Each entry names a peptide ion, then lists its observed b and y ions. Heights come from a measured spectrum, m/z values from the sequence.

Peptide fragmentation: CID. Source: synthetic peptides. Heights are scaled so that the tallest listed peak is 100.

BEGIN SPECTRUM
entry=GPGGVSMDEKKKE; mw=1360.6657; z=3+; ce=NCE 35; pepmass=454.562
n            Ion m/z      I %          label
1            155.081      2            b2
2            331.198      4            y5^2+
3            368.193      2            b5
4            497.747      9            y8^2+
5            547.282      7            y9^2+
6            575.792      5            y10^2+
7            604.303      100          y11^2+
8            607.814      2            b12^2+
9            701.292      2            b8
END SPECTRUM

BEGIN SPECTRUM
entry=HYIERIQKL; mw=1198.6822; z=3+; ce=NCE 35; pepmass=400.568
n            Ion m/z      I %          label
1            132.102      12           y1
2            260.197      8            y2
3            301.130      46           b2
4            329.224      10           y5^2+
5            350.182      21           b5^2+
6            393.745      6            y6^2+
7            406.724      8            b6^2+
8            414.214      6            b3
9            450.287      50           y7^2+
10           470.754      60           b7^2+
11           501.340      4            y4
12           531.819      100          y8^2+
13           534.801      85           b8^2+
14           657.441      2            y5
15           786.483      12           y6
16           940.500      2            b7
END SPECTRUM

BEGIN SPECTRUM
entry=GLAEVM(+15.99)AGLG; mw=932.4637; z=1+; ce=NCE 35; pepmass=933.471
n            Ion m/z      I %          label
1            464.217      7            y5
2            470.261      2            b5
3            563.286      4            y6
4            617.296      10           b6
5            688.333      22           b7
6            692.328      2            y7
7            745.355      18           b8
8            763.365      3            y8
9            858.439      100          b9
END SPECTRUM

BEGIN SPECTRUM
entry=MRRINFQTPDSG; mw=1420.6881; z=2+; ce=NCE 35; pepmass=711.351
n            Ion m/z      I %          label
1            375.151      3            y4
2            473.756      2            b7^2+
3            476.199      2            y5
4            524.279      2            b8^2+
5            630.319      100          b10^2+
6            671.377      1            b5
7            673.835      2            b11^2+
END SPECTRUM

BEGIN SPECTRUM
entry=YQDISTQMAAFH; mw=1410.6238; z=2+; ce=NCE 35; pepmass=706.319
n            Ion m/z      I %          label
1            292.129      29           b2
2            303.145      6            y2
3            374.182      18           y3
4            407.156      41           b3
5            445.219      14           y4
6            446.703      3            y8^2+
7            503.245      4            y9^2+
8            520.240      22           b4
9            576.260      19           y5
10           607.272      7            b5
11           624.788      6            y11^2+
12           805.366      24           y7
13           836.378      7            b7
14           892.398      99           y8
15           967.419      7            b8
16           1005.482     23           y9
17           1038.456     14           b9
18           1109.493     4            b10
19           1120.509     100          y10
20           1256.562     4            b11
END SPECTRUM

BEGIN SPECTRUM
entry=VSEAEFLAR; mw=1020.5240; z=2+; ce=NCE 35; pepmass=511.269
n            Ion m/z      I %          label
1            175.119      10           y1
2            187.108      27           b2
3            246.156      39           y2
4            316.150      8            b3
5            359.240      31           y3
6            387.187      26           b4
7            418.219      14           y7^2+
8            461.735      18           y8^2+
9            506.309      62           y4
10           635.351      65           y5
11           663.298      12           b6
12           706.388      73           y6
13           776.383      20           b7
14           835.431      100          y7
15           847.420      9            b8
16           922.463      34           y8
END SPECTRUM

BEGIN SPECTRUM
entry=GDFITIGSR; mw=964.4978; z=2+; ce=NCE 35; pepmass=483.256
n            Ion m/z      I %          label
1            173.056      1            b2
2            175.119      1            y1
3            262.151      14           y2
4            319.172      56           y3
5            320.124      24           b3
6            397.232      24           y7^2+
7            432.257      33           y4
8            433.208      44           b4
9            533.304      100          y5
10           534.256      37           b5
11           646.388      20           y6
12           647.340      38           b6
13           704.361      10           b7
14           791.393      2            b8
15           793.457      5            y7
END SPECTRUM